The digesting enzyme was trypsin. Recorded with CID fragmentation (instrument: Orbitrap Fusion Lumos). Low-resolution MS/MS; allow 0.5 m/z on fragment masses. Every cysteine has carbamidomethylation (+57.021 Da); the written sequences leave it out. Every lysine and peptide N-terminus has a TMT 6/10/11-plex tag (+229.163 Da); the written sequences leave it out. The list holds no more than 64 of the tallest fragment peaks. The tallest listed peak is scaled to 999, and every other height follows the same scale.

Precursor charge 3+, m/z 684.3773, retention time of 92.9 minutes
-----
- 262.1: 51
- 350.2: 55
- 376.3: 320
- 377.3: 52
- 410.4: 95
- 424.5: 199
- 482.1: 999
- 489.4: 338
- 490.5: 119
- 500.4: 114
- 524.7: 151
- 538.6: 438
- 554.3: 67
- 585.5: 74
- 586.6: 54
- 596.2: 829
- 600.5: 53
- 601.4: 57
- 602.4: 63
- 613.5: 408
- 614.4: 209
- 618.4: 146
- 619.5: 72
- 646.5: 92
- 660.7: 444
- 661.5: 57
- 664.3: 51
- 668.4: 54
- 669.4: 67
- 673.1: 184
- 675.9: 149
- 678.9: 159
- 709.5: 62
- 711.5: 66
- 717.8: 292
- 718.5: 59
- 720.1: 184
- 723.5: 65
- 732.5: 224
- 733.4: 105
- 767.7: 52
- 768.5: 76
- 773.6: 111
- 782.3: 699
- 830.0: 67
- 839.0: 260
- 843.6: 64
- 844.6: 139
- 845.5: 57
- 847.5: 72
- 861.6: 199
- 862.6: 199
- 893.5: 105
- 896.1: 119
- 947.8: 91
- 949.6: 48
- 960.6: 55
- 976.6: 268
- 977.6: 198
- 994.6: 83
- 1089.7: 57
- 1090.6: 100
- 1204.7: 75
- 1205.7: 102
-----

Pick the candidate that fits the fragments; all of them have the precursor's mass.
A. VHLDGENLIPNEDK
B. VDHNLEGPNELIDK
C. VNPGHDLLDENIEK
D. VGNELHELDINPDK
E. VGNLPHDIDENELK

VGNLPHDIDENELK, candidate E. Match counts for b and y ions: 6 for A, 7 for B, 13 for C, 7 for D and 20 for E.

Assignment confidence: 99%
Fragment assignments: 376.3: y1 | 377.3: y1 iso1 | 424.5: b6^2 | 482.1: b7^2 | 489.4: y2 | 490.5: y2 iso1 | 500.4: b3 | 538.6: b8^2 | 596.2: b9^2 | 601.4: y3-NH3 | 613.5: b4 | 614.4: b4 iso1 | 618.4: y3 | 619.5: y3 iso1 | 660.7: b10^2 | 717.8: b11^2 | 720.1: y10^2 | 732.5: y4 | 733.4: y4 iso1 | 782.3: b12^2 | 843.6: y5-H2O | 844.6: y5-NH3 | 845.5: y5-NH3 iso1 | 847.5: b6 | 861.6: y5 | 976.6: y6 | 977.6: y6 iso1 | 1089.7: y7 | 1204.7: y8